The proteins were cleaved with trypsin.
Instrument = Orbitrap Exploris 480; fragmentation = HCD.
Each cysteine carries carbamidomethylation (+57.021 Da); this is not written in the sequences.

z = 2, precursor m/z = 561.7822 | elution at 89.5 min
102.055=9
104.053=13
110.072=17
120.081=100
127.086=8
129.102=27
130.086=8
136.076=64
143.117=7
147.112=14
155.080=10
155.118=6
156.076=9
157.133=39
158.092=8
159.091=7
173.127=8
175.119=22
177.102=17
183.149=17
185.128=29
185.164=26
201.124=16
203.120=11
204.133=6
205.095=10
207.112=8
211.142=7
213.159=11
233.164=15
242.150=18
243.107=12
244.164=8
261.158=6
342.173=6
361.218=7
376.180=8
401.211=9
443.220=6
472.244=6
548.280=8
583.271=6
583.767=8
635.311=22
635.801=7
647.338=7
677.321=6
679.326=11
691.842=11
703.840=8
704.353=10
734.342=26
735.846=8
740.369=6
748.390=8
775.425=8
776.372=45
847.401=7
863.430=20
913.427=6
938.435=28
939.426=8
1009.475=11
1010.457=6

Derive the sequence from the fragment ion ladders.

In neutral form, the 2+ precursor at m/z 561.7822 has a mass of 1121.550 Da.

The y ladder begins at 19.018 (water plus a proton) and is read from the C-terminus:
y1 156.076: +137.058 = H
y2 243.107: +87.031 = S
y3 342.173: +99.066 = V
y4 443.220: +101.047 = T
y6 677.321: +234.101 = a mass that would fit A + Y, or F + S, or H + P
y7 734.342: +57.021 = G
y9 938.435: +204.093 = a mass that would fit F + G
y10 1009.475: +71.040 = A
End of the y ladder to MH+: 113.08 = L/I

Stepping through the b ions from the N-terminus, beginning from a proton (1.007):
b2 185.128: +184.121 = a mass that would fit A + L/I
b3 242.150: +57.022 = G

Joining the ladders at b 242.150 and y 734.342: 147.07 = F

So far the sequence reads LAGFG(234.101 Da)TVSH, with masses in place of the unread parts. Any L could be I.

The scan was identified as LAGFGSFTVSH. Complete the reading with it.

234.101 = SF (calculated 234.100)
Calculated mass 1121.551 Da; observed 1121.550 Da.

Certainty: confident
Annotation:
* 110.072 = imm H
* 120.081 = imm F
* 156.076 = y1
* 157.133 = a2
* 185.128 = b2
* 242.150 = b3
* 243.107 = y2
* 342.173 = y3
* 443.220 = y4
* 677.321 = y6
* 734.342 = y7
* 938.435 = y9
* 1009.475 = y10